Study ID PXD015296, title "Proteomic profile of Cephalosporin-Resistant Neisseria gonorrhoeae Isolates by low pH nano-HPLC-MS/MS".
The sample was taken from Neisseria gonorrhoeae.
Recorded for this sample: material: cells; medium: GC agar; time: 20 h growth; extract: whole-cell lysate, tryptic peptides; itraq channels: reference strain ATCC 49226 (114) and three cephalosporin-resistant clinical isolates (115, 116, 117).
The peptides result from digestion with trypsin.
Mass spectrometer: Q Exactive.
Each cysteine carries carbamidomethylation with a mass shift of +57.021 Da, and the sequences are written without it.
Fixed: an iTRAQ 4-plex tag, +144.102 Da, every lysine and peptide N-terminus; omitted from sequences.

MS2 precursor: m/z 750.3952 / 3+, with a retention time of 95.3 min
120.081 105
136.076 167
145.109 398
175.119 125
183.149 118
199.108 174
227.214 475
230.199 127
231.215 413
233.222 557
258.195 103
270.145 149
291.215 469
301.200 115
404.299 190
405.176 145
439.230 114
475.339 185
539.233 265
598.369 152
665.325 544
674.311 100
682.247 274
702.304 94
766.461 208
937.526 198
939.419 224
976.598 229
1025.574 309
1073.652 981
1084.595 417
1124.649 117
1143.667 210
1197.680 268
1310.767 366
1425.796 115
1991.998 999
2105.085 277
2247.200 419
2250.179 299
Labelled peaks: 175.119 y1 +R, 439.230 y3 +YT, 665.325 y5 +PE, 937.526 y6 +K, 1084.595 y7 +F, 1197.680 y8 +L, 1310.767 y9 +L, 1425.796 y10 +D, 1991.998 y15, 258.195 b1 +L, 230.199 a1, 682.247 internal-PEN[Ammonia-loss]GWD, 120.081 imm F, 136.076 imm Y, 145.109 intact tag
Candidate sequences:
- LPEN[Ammonia-loss]GWDLLFKPEYTR (prob. 70%)
- none of these (prob. 30%)
Precursor neutral mass: 2248.164 Da